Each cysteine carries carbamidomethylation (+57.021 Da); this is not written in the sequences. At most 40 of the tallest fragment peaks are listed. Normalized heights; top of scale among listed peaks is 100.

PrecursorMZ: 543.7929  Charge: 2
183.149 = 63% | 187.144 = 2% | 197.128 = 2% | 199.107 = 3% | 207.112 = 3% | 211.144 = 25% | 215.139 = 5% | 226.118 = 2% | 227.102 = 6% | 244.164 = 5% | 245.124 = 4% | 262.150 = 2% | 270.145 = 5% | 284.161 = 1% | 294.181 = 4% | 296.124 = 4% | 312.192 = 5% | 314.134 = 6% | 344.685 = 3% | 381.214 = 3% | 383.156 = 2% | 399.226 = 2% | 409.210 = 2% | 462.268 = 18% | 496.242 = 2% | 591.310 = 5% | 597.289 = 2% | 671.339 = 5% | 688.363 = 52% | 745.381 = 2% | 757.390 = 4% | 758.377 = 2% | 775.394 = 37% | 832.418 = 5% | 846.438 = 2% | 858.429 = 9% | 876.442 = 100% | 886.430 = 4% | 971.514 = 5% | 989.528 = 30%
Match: PLTSPESLSR
Reliability: 99%
Modified residues: none | Molecular formula: C46H79N13O17 | Precursor error: -0.4 ppm | Bonds covered: 7 of 9 | Protein: Large proline-rich protein BAG6 (BAG6, P46379) | Protein positions: 1078-1087 | Organism: Homo sapiens | Measured neutral mass: 1085.571 Da | Order not fixed by the main ion series: S7-L8, S9-R10
Fragment assignments: 262.150 = y2, 462.268 = y4, 591.310 = y5, 688.363 = y6, 344.685 = y6++, 775.394 = y7, 876.442 = y8, 989.528 = y9, 211.144 = b2, 312.192 = b3, 399.226 = b4, 245.124 = y2-NH3, 671.339 = y6-NH3, 757.390 = y7-H2O, 858.429 = y8-H2O, 971.514 = y9-H2O, 294.181 = b3-H2O, 381.214 = b4-H2O, 183.149 = a2, 187.144 = internal-LT-CO, 197.128 = internal-LT-H2O, 199.107 = internal-PE-CO, 215.139 = internal-LT, 227.102 = internal-PE, 296.124 = internal-SPE-H2O, 314.134 = internal-SPE

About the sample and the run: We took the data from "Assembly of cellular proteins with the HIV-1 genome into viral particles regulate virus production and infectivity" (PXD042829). Sample origin: Homo sapiens. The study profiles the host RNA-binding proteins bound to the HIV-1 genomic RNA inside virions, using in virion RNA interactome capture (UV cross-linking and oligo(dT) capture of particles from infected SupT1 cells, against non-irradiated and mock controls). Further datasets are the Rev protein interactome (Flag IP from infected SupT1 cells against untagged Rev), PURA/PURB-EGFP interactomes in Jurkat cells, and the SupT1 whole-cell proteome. Sample details: strain: SupT1; material: whole-cell lysate; dataset: whole-cell proteome. The digestion used trypsin. Which instrument? Q Exactive. Fragment peaks have been charge-reduced to 1+ wherever their charge could be determined.